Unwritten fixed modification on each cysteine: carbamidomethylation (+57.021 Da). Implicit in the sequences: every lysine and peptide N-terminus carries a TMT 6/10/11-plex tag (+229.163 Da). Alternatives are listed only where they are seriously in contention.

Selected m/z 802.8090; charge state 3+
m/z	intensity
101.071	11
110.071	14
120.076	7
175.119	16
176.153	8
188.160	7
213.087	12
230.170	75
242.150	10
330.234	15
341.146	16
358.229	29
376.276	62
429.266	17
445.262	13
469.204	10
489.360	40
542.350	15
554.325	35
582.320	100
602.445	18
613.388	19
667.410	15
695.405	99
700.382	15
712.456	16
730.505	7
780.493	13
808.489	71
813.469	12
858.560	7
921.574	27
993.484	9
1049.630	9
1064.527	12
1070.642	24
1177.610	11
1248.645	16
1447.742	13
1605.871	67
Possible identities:
  QSHLLLQSSIPDQQLLK (prob. 0.99)
Modified residues: only the fixed ones; Molecular formula: C102[13C]8H186N26[15N]2O31; Precursor mass error: +0.2 ppm; Backbone bonds with an ion: 13 of 16; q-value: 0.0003; Organism: Homo sapiens; Measured neutral mass: 2405.405 Da
Peak labels: 376.276 [y1+ +K] | 489.360 [y2+ +L] | 602.445 [y3+ +L] | 730.505 [y4+ +Q] | 858.560 [y5+ +Q] | 1070.642 [y7+ +PD] | 358.229 [b1+ +Q] | 445.262 [b2+ +S] | 582.320 [b3+ +H] | 695.405 [b4+ +L] | 808.489 [b5+ +L] | 921.574 [b6+ +L] | 1049.630 [b7+ +Q] | 330.234 [a1+] | 554.325 [a3+] | 667.410 [a4+] | 780.493 [a5+] | 213.087 [int(PD)] | 242.150 [int(LQ)] | 341.146 [int(PDQ)] | 469.204 [int(PDQQ)] | 101.071 [Q immonium] | 110.071 [H immonium] | 230.170 [whole tag]

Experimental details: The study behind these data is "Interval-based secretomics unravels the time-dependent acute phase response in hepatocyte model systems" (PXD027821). The sample was obtained from Homo sapiens. Conditions of this sample: material: secretome (cell culture supernatant). Protein digestion was performed with trypsin. Instrument = Q Exactive.